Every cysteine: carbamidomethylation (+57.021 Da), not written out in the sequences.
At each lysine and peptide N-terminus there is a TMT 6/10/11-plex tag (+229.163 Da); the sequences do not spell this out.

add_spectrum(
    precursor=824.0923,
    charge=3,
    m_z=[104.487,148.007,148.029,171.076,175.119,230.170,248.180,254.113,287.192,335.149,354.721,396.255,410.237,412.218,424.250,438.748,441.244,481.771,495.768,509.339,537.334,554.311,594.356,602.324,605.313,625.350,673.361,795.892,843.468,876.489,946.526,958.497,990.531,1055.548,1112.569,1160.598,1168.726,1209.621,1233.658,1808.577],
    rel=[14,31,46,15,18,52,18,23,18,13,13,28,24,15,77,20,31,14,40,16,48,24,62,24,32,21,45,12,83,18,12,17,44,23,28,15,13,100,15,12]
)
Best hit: GHIGPQGNP(ox)GTPGPDGLAGSP(ox)GLR
Reliability: fair
Assignments: y13 = 1209.621, y9 = 843.468, b2 = 424.250, b4 = 594.356, intact tag = 230.170, b3 = 537.334, y7 = 673.361, b8 = 990.531, b8²⁺ = 495.768, y13²⁺ = 605.313, y4-NH3 = 441.244, a2 = 396.255, y12 = 1112.569, b6²⁺ = 410.237, y6 = 602.324, y11 = 1055.548, b7²⁺ = 438.748, b1 = 287.192, y1 = 175.119, b7 = 876.489, y10 = 958.497, a3 = 509.339, b10 = 1160.598, int. P(ox)G = 171.076

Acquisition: The origin of the sample is Mus musculus. Conditions of this sample: strain: C57BL/6J; genotype: wild type. Proteolysis was carried out with trypsin. Instrument | Orbitrap Fusion Lumos.